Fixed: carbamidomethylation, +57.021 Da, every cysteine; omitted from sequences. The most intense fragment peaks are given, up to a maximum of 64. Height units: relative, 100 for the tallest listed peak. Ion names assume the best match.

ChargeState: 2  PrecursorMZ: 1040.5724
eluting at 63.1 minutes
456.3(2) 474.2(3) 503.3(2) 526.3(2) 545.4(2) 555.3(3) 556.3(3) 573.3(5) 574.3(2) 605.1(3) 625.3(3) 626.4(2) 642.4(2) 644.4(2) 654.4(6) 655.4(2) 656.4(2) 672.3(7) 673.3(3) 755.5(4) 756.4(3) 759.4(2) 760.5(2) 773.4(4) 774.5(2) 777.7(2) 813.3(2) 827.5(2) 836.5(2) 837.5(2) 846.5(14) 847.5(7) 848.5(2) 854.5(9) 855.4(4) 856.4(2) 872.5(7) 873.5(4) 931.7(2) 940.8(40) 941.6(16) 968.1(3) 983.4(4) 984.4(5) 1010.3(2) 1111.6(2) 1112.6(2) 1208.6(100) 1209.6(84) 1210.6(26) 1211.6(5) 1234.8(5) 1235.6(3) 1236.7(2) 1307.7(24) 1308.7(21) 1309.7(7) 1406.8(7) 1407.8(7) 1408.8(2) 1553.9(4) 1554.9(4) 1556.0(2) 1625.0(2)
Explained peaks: 503.3 y5, 846.5 y8, 983.4 y9, 1111.6 y11, 1208.6 y12, 605.1 y12++, 1307.7 y13, 654.4 y13++, 1406.8 y14, 1553.9 y15, 777.7 y15++, 940.8 y19++, 456.3 b5, 773.4 b8, 872.5 b9, 1234.8 b13, 755.5 b8-H2O, 854.5 b9-H2O, 774.5 b8 iso1, 847.5 y8 iso1, 855.4 b9-H2O iso1, 873.5 b9 iso1, 1112.6 y11 iso1, 1209.6 y12 iso1, 1235.6 b13 iso1, 1308.7 y13 iso1, 1407.8 y14 iso1, 1554.9 y15 iso1
Proposed peptide: LSPGTAFVVPAGHPFVAVASR
Confidence: secure
Mods: none
Elemental formula: C97H150N26O25
Calculated mass: 2079.1265 Da
Precursor mass error: +1.8 ppm
Intensity explained: 74%
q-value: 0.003
Residues the ladder does not order: L1-S2, P3-T5, A11-G12, P14-V16, A17-R21

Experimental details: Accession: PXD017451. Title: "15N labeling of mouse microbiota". The sample: organism: Mus musculus gut microbiota; material: stool; treatment: 15N-labelled diet; mixture: labelled sample plus unlabelled day 0 reference. For digestion, trypsin was used. Instrument: LTQ Orbitrap Elite; fragmentation: CID. Expect fragment mass errors of up to 0.5 m/z.